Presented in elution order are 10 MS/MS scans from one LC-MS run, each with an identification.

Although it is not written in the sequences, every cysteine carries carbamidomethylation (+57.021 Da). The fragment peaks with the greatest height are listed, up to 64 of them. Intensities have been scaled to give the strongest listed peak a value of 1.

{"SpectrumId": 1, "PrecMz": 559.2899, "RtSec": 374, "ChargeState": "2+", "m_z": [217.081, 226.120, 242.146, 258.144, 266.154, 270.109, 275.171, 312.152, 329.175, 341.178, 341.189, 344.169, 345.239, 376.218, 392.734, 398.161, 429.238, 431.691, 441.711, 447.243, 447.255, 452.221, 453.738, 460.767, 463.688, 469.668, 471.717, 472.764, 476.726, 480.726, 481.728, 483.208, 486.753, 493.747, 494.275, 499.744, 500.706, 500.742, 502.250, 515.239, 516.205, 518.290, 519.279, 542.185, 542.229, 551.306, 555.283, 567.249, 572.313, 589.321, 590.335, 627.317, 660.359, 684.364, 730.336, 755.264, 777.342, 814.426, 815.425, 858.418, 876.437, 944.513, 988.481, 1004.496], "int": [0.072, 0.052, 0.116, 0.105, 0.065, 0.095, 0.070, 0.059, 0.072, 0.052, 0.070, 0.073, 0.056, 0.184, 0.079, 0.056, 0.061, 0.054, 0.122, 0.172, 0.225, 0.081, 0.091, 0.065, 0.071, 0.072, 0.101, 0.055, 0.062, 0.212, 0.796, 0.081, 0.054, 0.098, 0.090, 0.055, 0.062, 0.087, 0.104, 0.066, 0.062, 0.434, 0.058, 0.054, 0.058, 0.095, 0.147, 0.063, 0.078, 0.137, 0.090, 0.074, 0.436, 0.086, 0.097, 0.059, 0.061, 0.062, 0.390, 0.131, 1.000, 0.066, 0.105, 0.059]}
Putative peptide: LQSEAAAATQK
Estimated confidence: 0.99
Annotation:
876.437: y_9
660.359: y_7
518.290: y_5
447.255: y_4
376.218: y_3
589.321: y_6
858.418: y_9-H2O
242.146: b_2
258.144: y_2-NH3
493.747: y_10-H2O 2+
329.175: b_3
275.171: y_2
429.238: y_4-H2O
312.152: b_3-NH3
1004.496: y_10

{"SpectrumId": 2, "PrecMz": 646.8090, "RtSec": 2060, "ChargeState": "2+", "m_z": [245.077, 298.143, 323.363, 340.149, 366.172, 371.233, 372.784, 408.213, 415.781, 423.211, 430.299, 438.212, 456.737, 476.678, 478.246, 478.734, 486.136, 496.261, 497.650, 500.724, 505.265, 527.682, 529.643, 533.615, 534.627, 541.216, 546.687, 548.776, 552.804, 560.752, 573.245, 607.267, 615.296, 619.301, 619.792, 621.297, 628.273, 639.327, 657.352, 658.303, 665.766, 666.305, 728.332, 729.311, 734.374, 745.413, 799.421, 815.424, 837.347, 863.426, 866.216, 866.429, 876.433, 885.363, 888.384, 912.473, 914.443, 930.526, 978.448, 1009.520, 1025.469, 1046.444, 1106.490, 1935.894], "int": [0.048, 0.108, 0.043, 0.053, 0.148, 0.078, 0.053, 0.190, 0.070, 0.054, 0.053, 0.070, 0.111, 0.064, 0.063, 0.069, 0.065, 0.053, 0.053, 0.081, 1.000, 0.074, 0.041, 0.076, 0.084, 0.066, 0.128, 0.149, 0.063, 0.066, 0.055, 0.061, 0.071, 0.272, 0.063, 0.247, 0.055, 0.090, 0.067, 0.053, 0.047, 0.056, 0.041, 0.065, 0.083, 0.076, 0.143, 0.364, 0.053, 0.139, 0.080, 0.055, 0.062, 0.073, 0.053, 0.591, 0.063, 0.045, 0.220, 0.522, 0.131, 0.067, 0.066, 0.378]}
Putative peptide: VSQDELDAM(ox)IR
Estimated confidence: 0.90
Annotation:
621.297: y_5
978.448: y_8
863.426: y_7
298.143: b_3-NH3
734.374: y_6
541.216: b_5-H2O
423.211: y_7-H2O 2+

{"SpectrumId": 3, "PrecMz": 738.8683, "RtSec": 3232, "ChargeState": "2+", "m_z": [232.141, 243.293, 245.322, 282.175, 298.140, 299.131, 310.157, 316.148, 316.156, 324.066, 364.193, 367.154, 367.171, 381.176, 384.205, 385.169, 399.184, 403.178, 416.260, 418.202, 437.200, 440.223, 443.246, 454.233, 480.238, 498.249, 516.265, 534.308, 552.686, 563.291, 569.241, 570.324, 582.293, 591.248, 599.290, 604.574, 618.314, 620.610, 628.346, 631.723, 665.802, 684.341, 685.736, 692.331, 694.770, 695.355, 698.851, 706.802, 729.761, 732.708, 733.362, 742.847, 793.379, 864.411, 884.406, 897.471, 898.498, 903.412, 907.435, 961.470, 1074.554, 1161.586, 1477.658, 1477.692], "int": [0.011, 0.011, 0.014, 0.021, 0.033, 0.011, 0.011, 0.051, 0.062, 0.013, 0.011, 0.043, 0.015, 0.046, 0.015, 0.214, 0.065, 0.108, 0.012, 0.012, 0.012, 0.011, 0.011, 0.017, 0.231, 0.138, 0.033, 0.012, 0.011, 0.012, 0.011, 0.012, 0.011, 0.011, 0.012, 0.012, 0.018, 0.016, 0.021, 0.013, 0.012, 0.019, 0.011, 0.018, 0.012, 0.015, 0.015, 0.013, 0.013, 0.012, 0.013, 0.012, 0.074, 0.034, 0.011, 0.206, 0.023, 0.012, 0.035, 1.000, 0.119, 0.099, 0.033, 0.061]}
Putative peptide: DTVSLPATEM(ox)ALGR
Estimated confidence: 0.99
Annotation:
961.470: y_9
385.169: b_4-H2O
897.471: y_9-CH4SO
498.249: b_5-H2O
1074.554: y_10
403.178: b_4
1161.586: y_11
793.379: y_7
399.184: int. PATE
316.148: b_3
864.411: y_8
516.265: b_5
298.140: b_3-H2O
684.341: b_7
692.331: y_6
416.260: y_4
563.291: y_5
232.141: y_2

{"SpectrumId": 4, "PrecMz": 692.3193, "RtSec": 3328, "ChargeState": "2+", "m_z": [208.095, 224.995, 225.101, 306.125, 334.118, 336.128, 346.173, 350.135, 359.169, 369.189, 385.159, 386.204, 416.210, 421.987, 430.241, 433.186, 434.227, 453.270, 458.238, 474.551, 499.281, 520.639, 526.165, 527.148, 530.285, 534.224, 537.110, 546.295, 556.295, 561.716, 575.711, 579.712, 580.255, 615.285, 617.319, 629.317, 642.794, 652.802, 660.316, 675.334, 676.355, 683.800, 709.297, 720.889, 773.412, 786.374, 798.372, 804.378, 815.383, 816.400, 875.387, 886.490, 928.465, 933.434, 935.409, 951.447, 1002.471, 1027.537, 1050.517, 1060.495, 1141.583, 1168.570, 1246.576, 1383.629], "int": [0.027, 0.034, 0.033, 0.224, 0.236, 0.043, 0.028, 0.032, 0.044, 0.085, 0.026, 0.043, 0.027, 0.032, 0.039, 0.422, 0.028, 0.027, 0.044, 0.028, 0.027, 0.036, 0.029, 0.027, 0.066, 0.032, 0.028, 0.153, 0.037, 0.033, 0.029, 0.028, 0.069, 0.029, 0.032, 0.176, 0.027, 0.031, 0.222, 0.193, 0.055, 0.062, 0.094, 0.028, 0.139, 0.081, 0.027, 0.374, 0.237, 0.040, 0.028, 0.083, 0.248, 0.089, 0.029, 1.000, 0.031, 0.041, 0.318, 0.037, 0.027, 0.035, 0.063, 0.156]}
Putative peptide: M(ox)WVFEETVNGR
Estimated confidence: 0.99
Annotation:
951.447: y_8
433.186: b_3
804.378: y_7
1050.517: y_9
334.118: b_2
306.125: a_2
660.316: prec-CH4SO 2+
675.334: y_6
1383.629: prec
546.295: y_5
709.297: b_5
933.434: y_8-H2O
369.189: b_3-CH4SO
786.374: y_7-H2O
580.255: b_4
683.800: prec-NH3 2+
875.387: b_7-CH4SO

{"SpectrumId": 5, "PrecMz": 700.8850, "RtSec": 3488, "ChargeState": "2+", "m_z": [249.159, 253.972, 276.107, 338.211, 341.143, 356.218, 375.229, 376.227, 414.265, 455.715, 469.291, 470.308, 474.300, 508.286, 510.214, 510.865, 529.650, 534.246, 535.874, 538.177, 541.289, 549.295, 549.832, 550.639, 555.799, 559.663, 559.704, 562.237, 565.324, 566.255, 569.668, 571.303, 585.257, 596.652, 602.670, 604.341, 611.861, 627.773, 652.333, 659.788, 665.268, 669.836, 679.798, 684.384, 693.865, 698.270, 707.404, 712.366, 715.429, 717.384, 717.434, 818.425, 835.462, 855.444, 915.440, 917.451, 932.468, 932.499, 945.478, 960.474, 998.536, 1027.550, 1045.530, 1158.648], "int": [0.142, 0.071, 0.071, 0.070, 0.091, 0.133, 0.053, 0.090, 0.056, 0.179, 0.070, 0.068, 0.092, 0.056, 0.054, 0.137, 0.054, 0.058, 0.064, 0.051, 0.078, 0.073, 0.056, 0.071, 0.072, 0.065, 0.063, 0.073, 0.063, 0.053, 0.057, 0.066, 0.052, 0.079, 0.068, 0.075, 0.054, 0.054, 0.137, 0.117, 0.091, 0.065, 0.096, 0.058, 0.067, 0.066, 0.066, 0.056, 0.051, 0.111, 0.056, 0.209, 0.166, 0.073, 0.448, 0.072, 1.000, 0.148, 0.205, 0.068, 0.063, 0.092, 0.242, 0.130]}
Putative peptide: ELLLNTNEVTVR
Estimated confidence: 0.99
Annotation:
932.468: y_8
915.440: y_8-NH3
818.425: y_7
356.218: b_3
1158.648: y_10
717.384: y_6
474.300: y_4
1027.550: y_9-H2O
469.291: b_4
338.211: b_3-H2O
571.303: y_10-NH3 2+
565.324: b_5-H2O
684.384: b_6
375.229: y_3

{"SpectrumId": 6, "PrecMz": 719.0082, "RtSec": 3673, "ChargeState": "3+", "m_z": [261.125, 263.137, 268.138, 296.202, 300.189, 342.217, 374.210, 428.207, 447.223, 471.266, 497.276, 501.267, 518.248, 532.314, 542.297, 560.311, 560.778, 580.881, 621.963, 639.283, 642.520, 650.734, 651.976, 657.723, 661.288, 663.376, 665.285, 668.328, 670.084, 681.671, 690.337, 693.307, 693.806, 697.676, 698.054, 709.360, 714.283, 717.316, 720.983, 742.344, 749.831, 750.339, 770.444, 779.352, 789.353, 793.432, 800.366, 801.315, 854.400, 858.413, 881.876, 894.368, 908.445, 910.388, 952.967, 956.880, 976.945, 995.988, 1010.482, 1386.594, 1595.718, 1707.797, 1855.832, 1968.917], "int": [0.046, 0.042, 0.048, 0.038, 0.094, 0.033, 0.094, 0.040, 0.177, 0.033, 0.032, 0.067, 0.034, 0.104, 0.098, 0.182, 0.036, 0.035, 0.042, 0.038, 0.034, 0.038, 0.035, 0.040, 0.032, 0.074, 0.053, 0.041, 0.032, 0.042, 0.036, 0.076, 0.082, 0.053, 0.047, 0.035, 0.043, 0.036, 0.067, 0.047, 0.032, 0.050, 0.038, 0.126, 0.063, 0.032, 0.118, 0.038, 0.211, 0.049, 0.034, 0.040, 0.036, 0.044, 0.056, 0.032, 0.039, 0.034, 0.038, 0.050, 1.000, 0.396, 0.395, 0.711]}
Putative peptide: SVIM(ox)LPLGAVDDGEHSQNEK
Estimated confidence: 0.90
Annotation:
1595.718: y_15
1968.917: y_18
1855.832: y_17
560.311: b_5
447.223: b_4
532.314: a_5
542.297: b_5-H2O
300.189: b_3
374.210: int. IM(ox)L
789.353: y_15-H2O 2+
697.676: prec-CH4SO 3+
750.339: y_14 2+ isotope
742.344: y_6
261.125: int. IM(ox)
910.388: y_8-H2O
770.444: b_7
518.248: y_4
749.831: y_14 2+

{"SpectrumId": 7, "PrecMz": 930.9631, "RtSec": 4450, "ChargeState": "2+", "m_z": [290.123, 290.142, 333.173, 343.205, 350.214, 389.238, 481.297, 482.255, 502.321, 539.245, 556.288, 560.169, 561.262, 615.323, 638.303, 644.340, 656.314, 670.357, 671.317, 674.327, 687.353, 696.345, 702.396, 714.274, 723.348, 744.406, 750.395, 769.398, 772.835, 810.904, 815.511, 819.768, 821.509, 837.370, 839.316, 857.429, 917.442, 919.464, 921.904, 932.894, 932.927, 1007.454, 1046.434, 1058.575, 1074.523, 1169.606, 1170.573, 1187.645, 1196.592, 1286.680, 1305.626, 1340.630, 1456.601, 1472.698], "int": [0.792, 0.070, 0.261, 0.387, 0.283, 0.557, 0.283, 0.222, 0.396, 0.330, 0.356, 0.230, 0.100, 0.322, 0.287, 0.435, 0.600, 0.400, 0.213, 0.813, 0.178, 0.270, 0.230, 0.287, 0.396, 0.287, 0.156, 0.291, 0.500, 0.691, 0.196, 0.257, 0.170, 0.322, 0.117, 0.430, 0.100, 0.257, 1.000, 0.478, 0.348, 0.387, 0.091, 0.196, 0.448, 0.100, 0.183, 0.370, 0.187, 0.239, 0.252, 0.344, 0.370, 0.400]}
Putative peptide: SEALSSVLDQEEAIEIK
Estimated confidence: 0.90
Annotation:
674.327: b_7
656.314: b_7-H2O
389.238: y_3
1074.523: y_9
1472.698: b_14
502.321: y_4
769.398: b_8-H2O
1286.680: y_11
702.396: y_6
1170.573: y_10-NH3
687.353: y_12 2+
1169.606: y_10-H2O

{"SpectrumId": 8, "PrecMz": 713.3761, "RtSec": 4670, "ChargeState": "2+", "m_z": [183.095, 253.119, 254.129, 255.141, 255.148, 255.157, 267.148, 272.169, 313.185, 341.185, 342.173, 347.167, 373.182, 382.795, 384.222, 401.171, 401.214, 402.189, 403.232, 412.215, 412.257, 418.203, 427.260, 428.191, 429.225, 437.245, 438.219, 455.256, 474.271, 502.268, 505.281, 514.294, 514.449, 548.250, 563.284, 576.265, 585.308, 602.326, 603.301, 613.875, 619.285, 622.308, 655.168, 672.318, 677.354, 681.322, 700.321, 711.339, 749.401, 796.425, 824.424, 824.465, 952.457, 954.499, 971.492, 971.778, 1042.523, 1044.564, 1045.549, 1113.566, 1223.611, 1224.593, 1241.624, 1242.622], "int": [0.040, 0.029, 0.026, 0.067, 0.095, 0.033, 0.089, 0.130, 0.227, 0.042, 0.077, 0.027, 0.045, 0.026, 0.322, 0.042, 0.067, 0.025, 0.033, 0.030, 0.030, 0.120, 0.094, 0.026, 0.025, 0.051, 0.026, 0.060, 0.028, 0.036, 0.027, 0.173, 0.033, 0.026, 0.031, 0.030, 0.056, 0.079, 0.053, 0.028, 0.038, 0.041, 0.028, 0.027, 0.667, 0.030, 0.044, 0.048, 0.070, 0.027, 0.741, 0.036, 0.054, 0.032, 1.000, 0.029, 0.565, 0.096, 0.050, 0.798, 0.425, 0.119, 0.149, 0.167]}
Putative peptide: AIQAAFFYLEPR
Estimated confidence: 0.99
Annotation:
971.492: y_7
1113.566: y_9
824.424: y_6
677.354: y_5
1042.523: y_8
1223.611: y_10-H2O
384.222: b_4
313.185: b_3
514.294: y_4
1242.622: y_10 isotope
1241.624: y_10
272.169: y_2
418.203: int. QAAF
1224.593: y_10-NH3
427.260: a_5
602.326: b_6
749.401: b_7
401.214: y_3
255.141: y_2-NH3
455.256: b_5
437.245: b_5-H2O

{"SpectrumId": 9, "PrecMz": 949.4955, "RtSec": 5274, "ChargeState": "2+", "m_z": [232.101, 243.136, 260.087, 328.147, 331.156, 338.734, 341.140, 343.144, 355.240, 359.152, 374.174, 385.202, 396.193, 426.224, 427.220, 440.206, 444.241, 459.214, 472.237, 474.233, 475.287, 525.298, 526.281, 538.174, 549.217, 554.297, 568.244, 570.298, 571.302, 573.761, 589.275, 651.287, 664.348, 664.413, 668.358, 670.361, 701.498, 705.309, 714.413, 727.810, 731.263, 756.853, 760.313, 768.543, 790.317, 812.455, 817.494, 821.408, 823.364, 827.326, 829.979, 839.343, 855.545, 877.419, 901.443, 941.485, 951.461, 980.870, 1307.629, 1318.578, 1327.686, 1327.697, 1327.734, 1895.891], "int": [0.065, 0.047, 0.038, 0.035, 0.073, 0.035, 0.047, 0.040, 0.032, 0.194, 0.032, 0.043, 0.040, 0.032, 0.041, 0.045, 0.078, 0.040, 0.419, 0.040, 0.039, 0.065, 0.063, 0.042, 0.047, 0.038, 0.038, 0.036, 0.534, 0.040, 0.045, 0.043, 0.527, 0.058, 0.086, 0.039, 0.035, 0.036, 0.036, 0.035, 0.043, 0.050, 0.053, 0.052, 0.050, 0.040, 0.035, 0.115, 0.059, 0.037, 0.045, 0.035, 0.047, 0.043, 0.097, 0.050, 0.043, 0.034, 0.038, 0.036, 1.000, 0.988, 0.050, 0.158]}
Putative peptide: DGSVLVPPALQPYLGTDR
Estimated confidence: 0.90
Annotation:
1327.697: y_12
571.302: b_6
664.348: y_12 2+
472.237: b_5
359.152: b_4
821.408: y_7
668.358: b_7
444.241: a_5
331.156: a_4
341.140: b_4-H2O
260.087: b_3

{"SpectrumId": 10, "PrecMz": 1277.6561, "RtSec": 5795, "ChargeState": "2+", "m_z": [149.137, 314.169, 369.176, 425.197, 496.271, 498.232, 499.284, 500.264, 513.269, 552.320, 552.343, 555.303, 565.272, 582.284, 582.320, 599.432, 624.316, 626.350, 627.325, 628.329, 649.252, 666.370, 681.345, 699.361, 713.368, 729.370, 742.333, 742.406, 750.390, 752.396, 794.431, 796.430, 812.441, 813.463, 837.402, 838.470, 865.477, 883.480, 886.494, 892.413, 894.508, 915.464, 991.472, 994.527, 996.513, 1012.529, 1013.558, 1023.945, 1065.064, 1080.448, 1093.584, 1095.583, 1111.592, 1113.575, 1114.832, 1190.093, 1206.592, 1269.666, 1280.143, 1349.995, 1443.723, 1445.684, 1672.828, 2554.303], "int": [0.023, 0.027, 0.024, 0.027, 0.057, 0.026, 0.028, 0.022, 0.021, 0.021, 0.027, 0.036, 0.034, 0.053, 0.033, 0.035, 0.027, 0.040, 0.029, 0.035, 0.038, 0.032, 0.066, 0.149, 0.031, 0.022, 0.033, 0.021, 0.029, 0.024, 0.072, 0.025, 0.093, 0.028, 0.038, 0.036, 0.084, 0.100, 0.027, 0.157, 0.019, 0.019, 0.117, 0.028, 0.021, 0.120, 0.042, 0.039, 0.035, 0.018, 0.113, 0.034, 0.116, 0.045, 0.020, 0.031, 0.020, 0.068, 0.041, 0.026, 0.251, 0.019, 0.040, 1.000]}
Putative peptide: EALAQSVLAEVPQQVVGYFNTYK
Estimated confidence: 0.90
Annotation:
2554.303: prec
1443.723: y_12
892.413: y_7
699.361: b_7
1012.529: b_10
991.472: y_8
1111.592: b_11
1093.584: b_11-H2O
883.480: b_9
812.441: b_8
865.477: b_9-H2O
794.431: b_8-H2O
681.345: b_7-H2O
582.284: b_6-H2O
713.368: y_12-H2O 2+
994.527: b_10-H2O
314.169: b_3
513.269: b_5

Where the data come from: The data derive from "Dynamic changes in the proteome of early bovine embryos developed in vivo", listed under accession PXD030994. Sample: Bos taurus. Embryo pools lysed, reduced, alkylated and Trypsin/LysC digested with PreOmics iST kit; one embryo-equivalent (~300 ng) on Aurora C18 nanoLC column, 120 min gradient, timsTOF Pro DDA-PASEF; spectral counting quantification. Sample conditions: strain: Holstein (donor dams); material: pooled embryos; setting: developed in vivo; time: blastocyst. Digestion protease: trypsin. Mass spectrometer used: timsTOF Pro.